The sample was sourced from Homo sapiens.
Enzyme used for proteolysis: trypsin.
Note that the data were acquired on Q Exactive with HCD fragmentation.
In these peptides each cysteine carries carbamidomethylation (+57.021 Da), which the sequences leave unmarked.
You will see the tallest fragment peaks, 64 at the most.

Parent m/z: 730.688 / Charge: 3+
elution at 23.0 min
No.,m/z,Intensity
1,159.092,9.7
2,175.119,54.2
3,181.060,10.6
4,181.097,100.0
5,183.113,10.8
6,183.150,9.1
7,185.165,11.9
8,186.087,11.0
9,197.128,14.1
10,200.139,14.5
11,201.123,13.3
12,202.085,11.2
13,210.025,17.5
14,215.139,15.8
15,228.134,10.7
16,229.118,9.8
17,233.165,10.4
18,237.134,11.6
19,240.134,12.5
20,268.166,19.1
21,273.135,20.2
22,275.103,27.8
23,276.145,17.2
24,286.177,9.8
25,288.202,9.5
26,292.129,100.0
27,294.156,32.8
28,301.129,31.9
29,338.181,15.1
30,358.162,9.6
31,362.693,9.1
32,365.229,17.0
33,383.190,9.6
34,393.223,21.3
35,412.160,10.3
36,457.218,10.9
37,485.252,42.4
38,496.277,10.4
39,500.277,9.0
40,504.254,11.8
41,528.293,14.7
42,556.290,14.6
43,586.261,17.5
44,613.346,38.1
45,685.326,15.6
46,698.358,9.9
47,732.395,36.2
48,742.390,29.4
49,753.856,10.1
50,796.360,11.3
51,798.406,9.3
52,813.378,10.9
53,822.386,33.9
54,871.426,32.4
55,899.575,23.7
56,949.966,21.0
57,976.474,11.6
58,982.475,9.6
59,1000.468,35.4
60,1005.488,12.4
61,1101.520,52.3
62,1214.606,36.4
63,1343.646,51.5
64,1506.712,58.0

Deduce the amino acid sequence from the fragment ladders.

Precursor (3+) at m/z 730.688: neutral mass 2189.042 Da.

Starting from water plus a proton (19.018), the y series reads from the C-terminus:
y1 175.119: +156.101 = R
y2 338.181: +163.062 = Y
y3 485.252: +147.071 = F
y4 613.346: +128.094 = K
y5 742.390: +129.044 = E
y6 871.426: +129.036 = E
y7 1000.468: +129.042 = E
y8 1101.520: +101.052 = T
y9 1214.606: +113.086 = L/I
y10 1343.646: +129.040 = E
y11 1506.712: +163.066 = Y
Remainder from the last y ion to MH+: 683.34 = an unassigned stretch

That gives {683.34}YELTEEEKFYR; these steps do not settle the rest. L = Leu or Ile.

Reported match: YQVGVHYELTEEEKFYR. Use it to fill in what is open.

683.34: YQVGVH, 683.339 by calculation
The peptide's calculated mass is 2189.043 Da.

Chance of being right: 99%
Peak assignments: 175.119 = y1, 197.128 = LT-H2O internal, 200.139 = QV-CO internal, 215.139 = LT internal, 228.134 = QV internal, 237.134 = VH internal, 273.135 = HY-CO internal, 275.103 = b2-NH3, 292.129 = b2, 294.156 = GVH internal, 301.129 = HY internal, 338.181 = y2, 362.693 = y5-H2O^2, 393.223 = VGVH internal, 457.218 = GVHY internal, 485.252 = y3, 613.346 = y4, 742.390 = y5, 753.856 = y11^2, 813.378 = y12-H2O^2, 822.386 = y12^2, 871.426 = y6, 949.966 = y15^2, 1000.468 = y7, 1005.488 = y16-NH3^2, 1101.520 = y8, 1214.606 = y9, 1343.646 = y10, 1506.712 = y11